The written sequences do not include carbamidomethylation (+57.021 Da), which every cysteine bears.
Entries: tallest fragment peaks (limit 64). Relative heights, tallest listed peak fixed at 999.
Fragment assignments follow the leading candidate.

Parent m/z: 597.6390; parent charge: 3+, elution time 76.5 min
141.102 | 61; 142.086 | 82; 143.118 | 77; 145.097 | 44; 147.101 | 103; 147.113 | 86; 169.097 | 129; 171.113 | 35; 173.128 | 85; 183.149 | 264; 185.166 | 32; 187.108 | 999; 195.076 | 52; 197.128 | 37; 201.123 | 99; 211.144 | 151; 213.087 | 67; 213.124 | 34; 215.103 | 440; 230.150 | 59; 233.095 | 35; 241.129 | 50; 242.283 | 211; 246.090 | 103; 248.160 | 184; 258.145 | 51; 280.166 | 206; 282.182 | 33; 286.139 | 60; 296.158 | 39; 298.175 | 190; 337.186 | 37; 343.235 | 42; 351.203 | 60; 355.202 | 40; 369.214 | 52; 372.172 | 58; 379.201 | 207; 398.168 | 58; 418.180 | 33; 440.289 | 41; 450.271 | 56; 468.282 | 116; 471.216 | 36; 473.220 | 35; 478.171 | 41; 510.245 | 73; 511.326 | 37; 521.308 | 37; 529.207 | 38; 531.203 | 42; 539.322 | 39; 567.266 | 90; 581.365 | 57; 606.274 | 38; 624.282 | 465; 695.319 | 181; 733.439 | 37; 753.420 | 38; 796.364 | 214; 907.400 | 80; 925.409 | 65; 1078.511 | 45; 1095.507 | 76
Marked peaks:
| m/z | ion |
|---|---|
| 147.113 | y1+ |
| 248.160 | y2+ |
| 379.201 | y3+ |
| 510.245 | y4+ |
| 567.266 | y5+ |
| 624.282 | y6+ |
| 695.319 | y7+ |
| 796.364 | y8+ |
| 925.409 | y9+ |
| 1095.507 | y11+ |
| 215.103 | b2+ |
| 286.139 | b3+ |
| 753.420 | b8+ |
| 230.150 | y2-H2O+ |
| 606.274 | y6-H2O+ |
| 907.400 | y9-H2O+ |
| 187.108 | a2+ |
| 258.145 | a3+ |
| 141.102 | int. AP-CO |
| 143.118 | int. VA-CO |
| 169.097 | int. AP |
| 171.113 | int. VA |
| 173.128 | int. LS-CO |
| 183.149 | int. PL-CO |
| 201.123 | int. LS |
| 211.144 | int. PL |
| 233.095 | int. MT |
| 246.090 | int. GGM |
| 280.166 | int. PLS-H2O |
| 282.182 | int. APL |
| 298.175 | int. PLS |
| 369.214 | int. APLS |
| 468.282 | int. PLSLG |
| 581.365 | int. PLSLGI |
ID: DVAPLSLGIETAGGMMTK, probability 0.99
Molecular formula: C76H131N19O26S2 | Calculated mass: 1789.8954 Da | Precursor mass error: -0.1 ppm | Explained intensity: 77% | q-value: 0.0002 | Measured neutral mass: 1789.895 Da | Cleavage: one end was not made by the enzyme | Residues whose order the peaks leave open: D1-V2, P4-L7

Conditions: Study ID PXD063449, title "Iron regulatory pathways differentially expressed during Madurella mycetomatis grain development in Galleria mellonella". Source organism: Madurella mycetomatis. Sample details: strain: MM55; material: mycelia; treatment: iron limitation; time: 7 days; medium: iron-deplete yeast nitrogen base with glucose and glutamine, pH 6.5; extract: SDS lysate, FASP tryptic digest. The proteins underwent trypsin digestion. The mass spectrometer used was Q Exactive, with HCD as the fragmentation method.